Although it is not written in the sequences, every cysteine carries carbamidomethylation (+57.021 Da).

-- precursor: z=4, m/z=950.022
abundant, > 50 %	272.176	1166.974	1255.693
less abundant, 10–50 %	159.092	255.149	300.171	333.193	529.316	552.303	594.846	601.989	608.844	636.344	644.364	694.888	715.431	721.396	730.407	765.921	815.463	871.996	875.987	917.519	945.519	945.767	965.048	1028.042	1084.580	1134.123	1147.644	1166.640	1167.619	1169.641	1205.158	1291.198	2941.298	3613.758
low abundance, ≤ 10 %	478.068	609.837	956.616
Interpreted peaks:
ion	m/z
immonium W	159.092
a2	272.176
b2	300.171
y2	333.193
y4	529.316
b10++	552.303
b11++	608.844
b12++	644.364
b13++	694.888
b14-H2O++	721.396
b14++	730.407
b15++	765.921
b16++	815.463
b17++	871.996
parent-H2O++++	945.519
parent-NH3++++	945.767
y17++	1028.042
y18++	1084.580
y19++	1134.123
y31+++	1147.644
y32+++	1166.640
y32+++ isotope	1166.974
y20++	1169.641
y21++	1205.158
y22++	1255.693
y23++	1291.198
Putative peptide: WIGPEKGVVHLATAAVLNAVWDLWAKQEGKPVWK
How sure: 0.90
Alternatives: none in contention
Modified residues: none; Monoisotopic mass: 3796.0617 Da; Explained intensity: 81%; Backbone bonds with an ion: 12 of 33; Source protein: Mitochondrial enolase superfamily member 1 (ENOSF1, Q7L5Y1); Species: Homo sapiens; Order not shown by the fragments: W1-I2, P4-H10, N18-K30, P31-V32, W33-K34

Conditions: Species sampled: Homo sapiens. Proteolysis was carried out with trypsin. The method of fragmentation was HCD.